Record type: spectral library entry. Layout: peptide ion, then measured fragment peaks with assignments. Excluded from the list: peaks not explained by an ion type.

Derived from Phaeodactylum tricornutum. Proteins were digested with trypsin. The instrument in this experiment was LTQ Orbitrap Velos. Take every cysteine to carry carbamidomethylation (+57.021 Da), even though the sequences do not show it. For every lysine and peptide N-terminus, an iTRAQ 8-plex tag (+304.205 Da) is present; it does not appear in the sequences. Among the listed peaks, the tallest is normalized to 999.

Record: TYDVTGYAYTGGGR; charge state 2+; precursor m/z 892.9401
- 112.087 (143) = imm. R-17
- 136.076 (689) = imm. Y
- 158.092 (240) = y1-17
- 175.119 (411) = y1
- 215.114 (109) = y2-17
- 216.098 (125) = int. TGG
- 272.136 (123) = y3-17
- 289.161 (88) = y3
- 292.129 (103) = int. GYA
- 322.139 (175) = int. TGY
- 329.157 (191) = y4-17
- 346.183 (272) = y4
- 393.177 (131) = int. TGYA
- 406.257 (281) = b1
- 430.203 (161) = y5-17
- 447.230 (223) = y5
- 541.325 (96) = a2
- 569.317 (88) = b2
- 593.267 (126) = y6-17
- 610.293 (210) = y6
- 681.334 (204) = y7
- 684.346 (703) = b3
- 783.417 (120) = b4
- 844.394 (131) = y8
- 901.416 (426) = y9
- 941.488 (215) = b6
- 1002.464 (519) = y10
- 1101.530 (999) = y11
- 1104.550 (116) = b7
- 1199.539 (75) = y12-17
- 1216.558 (397) = y12
- 1379.618 (418) = y13
ID confidence: very high, 99%

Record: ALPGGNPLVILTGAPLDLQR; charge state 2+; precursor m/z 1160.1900
- 175.119 (163) = y1
- 183.149 (27) = int. LP-28
- 211.144 (51) = int. LP
- 212.103 (33) = int. NP
- 286.152 (35) = y2-17
- 310.211 (44) = int. PLV
- 326.147 (135) = int. PGGN
- 348.251 (85) = a1
- 376.247 (999) = b1
- 416.261 (406) = y3
- 423.197 (33) = int. PGGNP
- 423.297 (21) = int. PLVI
- 461.337 (132) = a2
- 489.330 (308) = b2
- 531.289 (25) = y4
- 536.280 (44) = int. PGGNPL
- 567.314 (31) = int. PLDLQ
- 724.398 (42) = y6-17
- 741.425 (79) = y6
- 797.445 (22) = b6-17
- 812.449 (28) = y7
- 814.470 (78) = b6
- 869.480 (59) = y8
- 970.532 (68) = y9
- 1083.616 (99) = y10
- 1123.685 (26) = b9
- 1196.700 (89) = y11
- 1295.771 (52) = y12
- 1408.837 (21) = y13
- 1505.898 (115) = y14
- 1831.047 (148) = y18
ID confidence: very high, 99%

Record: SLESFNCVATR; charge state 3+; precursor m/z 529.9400
- 102.055 (185) = imm. E
- 133.043 (123) = imm. C(cam)
- 175.118 (123) = y1
- 305.210 (335) = intact tag
- 347.204 (727) = y3
- 360.677 (143) = y6^2
- 392.243 (300) = b1
- 446.272 (485) = y4
- 505.326 (511) = b2
- 606.303 (684) = y5
- 634.368 (686) = b3
- 703.393 (392) = b4-18
- 720.344 (999) = y6
- 721.407 (590) = b4
- 867.416 (224) = y7
- 868.477 (252) = b5
- 954.446 (384) = y8
- 982.518 (194) = b6
- 1083.498 (121) = y9
ID confidence: very high, 99%

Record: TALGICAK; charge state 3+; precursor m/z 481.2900
- 133.043 (281) = imm. C(cam)
- 204.080 (32) = int. CA-28
- 226.163 (14) = y1^2
- 232.075 (34) = int. CA
- 261.680 (62) = y2^2
- 274.123 (14) = int. IC
- 305.211 (41) = intact tag
- 331.142 (21) = int. GIC
- 341.695 (476) = y3^2
- 398.237 (67) = y4^2
- 406.259 (46) = b1
- 451.315 (477) = y1
- 459.281 (23) = b2-18
- 475.287 (62) = p-18^3
- 477.295 (160) = b2
- 522.353 (575) = y2
- 590.378 (163) = b3
- 629.390 (13) = b4-18
- 647.400 (999) = b4
- 664.372 (23) = y3-18
- 682.383 (718) = y3
- 732.490 (44) = a5
- 760.484 (503) = b5
- 795.470 (16) = y4
- 852.486 (55) = y5
- 920.519 (52) = b6
ID confidence: very high, 99%

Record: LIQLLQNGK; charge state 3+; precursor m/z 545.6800
- 101.071 (129) = imm. Q
- 242.150 (180) = int. IQ
- 243.108 (44) = int. QN
- 305.210 (75) = intact tag
- 311.694 (49) = y3^2
- 355.234 (66) = int. IQL
- 367.210 (102) = y4-17^2
- 375.723 (208) = y4^2
- 418.294 (223) = b1
- 423.751 (91) = y5-17^2
- 432.266 (92) = y5^2
- 451.315 (135) = y1
- 480.295 (26) = y6-17^2
- 488.805 (18) = y6^2
- 508.337 (552) = y2
- 531.378 (292) = b2
- 539.680 (53) = p-18^3
- 605.352 (100) = y3-17
- 622.379 (839) = y3
- 659.436 (883) = b3
- 732.422 (52) = y4-18
- 733.411 (422) = y4-17
- 744.527 (32) = a4
- 750.439 (678) = y4
- 772.520 (999) = b4
- 846.497 (72) = y5-17
- 863.521 (158) = y5
- 885.604 (438) = b5
- 976.611 (30) = y6
- 1013.659 (80) = b6
ID confidence: very high, 99%